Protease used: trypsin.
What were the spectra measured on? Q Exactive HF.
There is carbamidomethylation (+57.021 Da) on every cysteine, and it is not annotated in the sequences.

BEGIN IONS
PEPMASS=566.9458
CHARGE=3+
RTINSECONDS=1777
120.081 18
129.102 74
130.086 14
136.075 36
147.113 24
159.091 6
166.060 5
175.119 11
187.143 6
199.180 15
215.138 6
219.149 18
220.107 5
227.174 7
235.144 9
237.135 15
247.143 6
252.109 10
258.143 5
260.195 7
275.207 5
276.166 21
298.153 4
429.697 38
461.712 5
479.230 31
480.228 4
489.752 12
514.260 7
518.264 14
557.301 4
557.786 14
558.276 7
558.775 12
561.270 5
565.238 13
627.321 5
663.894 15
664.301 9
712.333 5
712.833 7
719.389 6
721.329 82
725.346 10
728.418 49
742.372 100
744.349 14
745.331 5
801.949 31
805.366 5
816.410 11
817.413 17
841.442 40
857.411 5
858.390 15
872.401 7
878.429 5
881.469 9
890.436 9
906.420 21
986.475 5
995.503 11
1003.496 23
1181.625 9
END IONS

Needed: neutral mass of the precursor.
In daltons, 1697.816, from (m/z − 1.00728) × 3.

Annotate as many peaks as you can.
742.372 (b(6)), 721.329 (y(6)), 841.442 (b(7)), 429.697 (y(7) 2+), 479.230 (y(8) 2+), 276.166 (y(2)), 120.081 (b(2)-NH3 2+), 237.135 (VH internal), 858.390 (y(7)), 518.264 (b(9) 2+), 565.238 (y(4)), 489.752 (b(8) 2+), 175.119 (y(1)), 725.346 (b(6)-NH3), 664.301 (y(5)), 712.833 (b(12) 2+ isotope), 514.260 (b(4)), 561.270 (precursor-NH3 3+), 712.333 (b(12) 2+)

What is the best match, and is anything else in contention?
- RVEELDVHGVCETR - high, 99%

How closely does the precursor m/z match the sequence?
m/z (calc) = 566.9458; error = 0.0 ppm.

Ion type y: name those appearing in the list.
y1, y2, y4, y5, y6, y7 and y8.

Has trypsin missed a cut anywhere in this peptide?
The chain stayed uncut after R1, which makes 1.